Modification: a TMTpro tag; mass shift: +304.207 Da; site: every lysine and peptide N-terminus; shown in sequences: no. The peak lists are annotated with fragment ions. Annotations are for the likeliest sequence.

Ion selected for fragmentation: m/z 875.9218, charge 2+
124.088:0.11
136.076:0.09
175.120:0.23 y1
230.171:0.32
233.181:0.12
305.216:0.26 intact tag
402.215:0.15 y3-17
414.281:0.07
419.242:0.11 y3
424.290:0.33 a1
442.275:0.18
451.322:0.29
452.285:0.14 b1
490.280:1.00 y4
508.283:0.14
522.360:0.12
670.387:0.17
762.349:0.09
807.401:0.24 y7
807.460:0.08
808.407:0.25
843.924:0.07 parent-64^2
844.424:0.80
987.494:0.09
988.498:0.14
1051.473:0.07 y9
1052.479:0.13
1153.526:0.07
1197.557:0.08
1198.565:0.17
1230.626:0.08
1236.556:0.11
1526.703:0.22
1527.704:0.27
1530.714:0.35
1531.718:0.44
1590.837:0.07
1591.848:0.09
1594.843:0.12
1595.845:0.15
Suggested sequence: FM(ox)TEDTTDAPFR 99%
Mods: oxidation on M2 | Calculated monoisotopic mass: 1749.8204 Da | Taxon: Mus musculus | Neutral mass: 1749.829 Da

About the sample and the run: Source species: Mus musculus. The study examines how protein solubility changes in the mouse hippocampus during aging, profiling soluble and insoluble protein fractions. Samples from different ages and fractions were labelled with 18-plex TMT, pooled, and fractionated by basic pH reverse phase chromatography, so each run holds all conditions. Experimental condition: run type: fraction series; material: hippocampus; fraction: 40. Cleavage enzyme: trypsin. The mass spectrometer used was Orbitrap Exploris 480, with HCD as the fragmentation method.